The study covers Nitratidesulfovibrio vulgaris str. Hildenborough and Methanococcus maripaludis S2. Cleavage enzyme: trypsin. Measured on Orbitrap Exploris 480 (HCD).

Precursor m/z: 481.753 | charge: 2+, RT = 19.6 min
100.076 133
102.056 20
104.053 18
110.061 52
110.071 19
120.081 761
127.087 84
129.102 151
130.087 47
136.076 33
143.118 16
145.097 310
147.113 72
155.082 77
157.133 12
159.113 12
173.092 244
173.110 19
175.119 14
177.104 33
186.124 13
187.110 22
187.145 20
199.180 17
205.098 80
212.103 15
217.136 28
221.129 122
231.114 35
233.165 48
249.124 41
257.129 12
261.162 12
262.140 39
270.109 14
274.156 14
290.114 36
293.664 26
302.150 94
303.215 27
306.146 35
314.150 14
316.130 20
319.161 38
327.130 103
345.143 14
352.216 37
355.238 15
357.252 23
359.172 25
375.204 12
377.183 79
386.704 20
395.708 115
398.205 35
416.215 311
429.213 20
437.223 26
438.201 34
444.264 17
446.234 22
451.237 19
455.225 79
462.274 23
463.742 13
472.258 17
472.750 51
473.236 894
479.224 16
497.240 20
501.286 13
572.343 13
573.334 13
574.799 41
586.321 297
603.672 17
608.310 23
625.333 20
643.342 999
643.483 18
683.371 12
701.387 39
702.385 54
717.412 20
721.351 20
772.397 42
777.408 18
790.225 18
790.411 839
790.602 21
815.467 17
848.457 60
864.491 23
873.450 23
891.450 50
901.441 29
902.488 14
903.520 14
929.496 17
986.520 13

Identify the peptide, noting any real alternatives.
1. ATFGIGPGDK (99%)

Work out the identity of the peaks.
643.342 (y7), 473.236 (y5), 790.411 (y8), 120.081 (imm. F), 416.215 (y4), 145.097 (a2), 586.321 (y6), 173.092 (b2), 129.102 (y1-18), 221.129 (TF-28 internal), 395.708 (y8^2), 327.130 (GPGD internal), 302.150 (b3-18), 205.098 (FG internal), 455.225 (y5-18), 377.183 (b4), 155.082 (b2-18), 147.113 (y1), 472.750 (precursor-18^2), 891.450 (y9), 130.087 (y1-17), 772.397 (y8-18), 249.124 (TF internal), 262.140 (y2), 319.161 (y3), 306.146 (TFG internal), 231.114 (TF-18 internal), 398.205 (y4-18), 177.104 (FG-28 internal), 437.223 (y9-18^2), 293.664 (y6^2), 359.172 (b4-18), 873.450 (y9-18), 446.234 (y9^2), 625.333 (y7-18), 386.704 (y8-18^2), 472.258 (b5-18), 212.103 (GPG internal), 270.109 (PGD internal), 375.204 (FGIG internal)

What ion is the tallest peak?
m/z 643.342 is assigned as y7, that is, the last 7 residues (GIGPGDK), charge 1+.

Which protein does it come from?
5,10-methylenetetrahydromethanopterin reductase (mer, Q6M159, Methanococcus maripaludis), residues 88 to 97.